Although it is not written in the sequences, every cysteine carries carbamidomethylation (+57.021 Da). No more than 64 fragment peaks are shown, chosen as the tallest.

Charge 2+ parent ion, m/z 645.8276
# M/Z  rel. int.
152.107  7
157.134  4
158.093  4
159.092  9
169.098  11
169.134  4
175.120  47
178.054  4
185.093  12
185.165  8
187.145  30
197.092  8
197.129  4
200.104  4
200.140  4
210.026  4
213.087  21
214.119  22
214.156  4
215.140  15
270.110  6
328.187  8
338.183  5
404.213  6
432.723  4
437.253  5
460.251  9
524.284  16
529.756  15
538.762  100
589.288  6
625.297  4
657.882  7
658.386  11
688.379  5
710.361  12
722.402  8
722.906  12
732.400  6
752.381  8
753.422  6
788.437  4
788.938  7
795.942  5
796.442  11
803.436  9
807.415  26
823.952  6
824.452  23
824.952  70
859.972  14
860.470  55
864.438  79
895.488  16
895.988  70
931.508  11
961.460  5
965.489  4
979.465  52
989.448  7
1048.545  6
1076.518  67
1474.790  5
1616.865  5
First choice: LTPDGPWSVYR
Reliability: confident
Other candidates: none found
Mods: none
Molecular formula: C60H87N15O17
Intensity explained: 53%
Marked peaks: 538.762: y9++, 864.438: y7, 1076.518: y9, 979.465: y8, 175.120: y1, 187.145: a2, 807.415: y6, 213.087: internal PD, 524.284: y4, 215.140: b2, 529.756: y9-H2O++, 710.361: y5, 185.093: internal PD-CO, 159.092: imm W, 589.288: y10++, 270.110: internal PDG, 404.213: y6++, 961.460: y8-H2O, 338.183: y2, 437.253: y3, 197.129: b2-H2O, 432.723: y7++, 158.093: y1-NH3

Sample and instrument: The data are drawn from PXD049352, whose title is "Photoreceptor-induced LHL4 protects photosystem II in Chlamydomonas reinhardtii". The sample derives from Chlamydomonas reinhardtii. The proteins were cleaved with trypsin. MS used: Orbitrap Exploris 480.